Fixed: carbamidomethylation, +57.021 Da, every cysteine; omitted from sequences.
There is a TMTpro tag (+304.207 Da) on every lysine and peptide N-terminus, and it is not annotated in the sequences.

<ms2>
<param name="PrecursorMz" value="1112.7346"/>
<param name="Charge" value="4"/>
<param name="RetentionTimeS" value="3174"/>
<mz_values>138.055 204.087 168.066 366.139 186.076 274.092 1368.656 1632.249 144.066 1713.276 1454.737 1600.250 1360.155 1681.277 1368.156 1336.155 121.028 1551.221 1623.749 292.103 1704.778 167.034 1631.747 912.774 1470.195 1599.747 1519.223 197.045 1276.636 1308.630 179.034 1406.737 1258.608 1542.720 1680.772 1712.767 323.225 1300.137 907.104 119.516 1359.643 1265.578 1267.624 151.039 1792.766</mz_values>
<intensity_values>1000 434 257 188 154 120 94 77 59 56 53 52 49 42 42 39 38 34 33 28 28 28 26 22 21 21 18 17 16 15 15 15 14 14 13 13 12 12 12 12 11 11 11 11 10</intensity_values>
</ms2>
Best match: no peptide assigned
Observed mass: 4446.909 Da

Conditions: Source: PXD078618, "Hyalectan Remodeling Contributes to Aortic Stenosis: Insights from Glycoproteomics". Biological source: Homo sapiens. Glycoproteomic profiling of human aortic valve leaflets to study extracellular matrix and proteoglycan (hyalectan) remodeling in calcific aortic valve disease. Control valves from transplant donors were compared with noncalcified and calcified regions of diseased valves, multiplexed by TMTpro labelling with a pooled reference channel. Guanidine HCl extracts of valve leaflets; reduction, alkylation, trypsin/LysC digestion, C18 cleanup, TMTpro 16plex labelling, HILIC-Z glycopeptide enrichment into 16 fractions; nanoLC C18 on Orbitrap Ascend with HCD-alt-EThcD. The sample: material: aortic valve leaflet; extract: guanidine HCl extract, glycopeptide enriched (HILIC-Z); multiplexed groups: control valve, noncalcified and calcified regions of diseased valve, pooled reference. Proteolysis: trypsin. Fragmentation: HCD; instrument: Orbitrap Ascend.